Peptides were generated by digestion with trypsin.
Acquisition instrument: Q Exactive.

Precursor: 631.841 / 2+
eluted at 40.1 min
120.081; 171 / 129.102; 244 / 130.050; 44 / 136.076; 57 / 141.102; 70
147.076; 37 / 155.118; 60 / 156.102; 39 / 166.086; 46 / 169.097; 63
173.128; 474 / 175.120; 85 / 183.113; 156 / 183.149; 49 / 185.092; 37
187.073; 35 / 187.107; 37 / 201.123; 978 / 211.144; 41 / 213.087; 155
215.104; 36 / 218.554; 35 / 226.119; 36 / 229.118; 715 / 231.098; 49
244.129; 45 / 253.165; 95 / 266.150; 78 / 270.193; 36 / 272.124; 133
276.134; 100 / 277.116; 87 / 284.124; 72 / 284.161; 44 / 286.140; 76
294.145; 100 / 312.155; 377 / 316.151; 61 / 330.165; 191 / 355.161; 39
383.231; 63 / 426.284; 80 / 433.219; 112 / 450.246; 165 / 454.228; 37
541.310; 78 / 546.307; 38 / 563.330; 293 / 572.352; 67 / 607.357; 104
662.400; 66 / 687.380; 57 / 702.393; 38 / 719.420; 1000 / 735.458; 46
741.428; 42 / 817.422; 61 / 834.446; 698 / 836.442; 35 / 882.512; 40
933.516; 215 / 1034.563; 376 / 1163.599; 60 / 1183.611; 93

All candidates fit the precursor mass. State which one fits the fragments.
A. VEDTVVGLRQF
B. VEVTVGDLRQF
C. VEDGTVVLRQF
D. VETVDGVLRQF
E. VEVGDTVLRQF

VETVDGVLRQF, choice D. Matches (b and y ions) = 8 for A, 8 for B, 8 for C, 12 for D and 8 for E.

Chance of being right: 99%
Identified fragments: 719.420 y6, 201.123 a2, 229.118 b2, 834.446 y7, 312.155 b3-H2O, 1034.563 y9, 563.330 y4, 933.516 y8, 330.165 b3, 120.081 Imm-F, 450.246 y3, 213.087 ET-H2O internal, 272.124 VDG internal, 433.219 y3-NH3, 276.134 y2-H2O, 294.145 y2, 277.116 y2-NH3, 426.284 GVLR internal, 662.400 y5, 316.151 TVD internal, 817.422 y7-NH3, 1163.599 y10, 231.098 ET internal, 166.086 y1, 546.307 y4-NH3, 702.393 y6-NH3, 187.107 VD-CO internal, 215.104 VD internal, 270.193 LR internal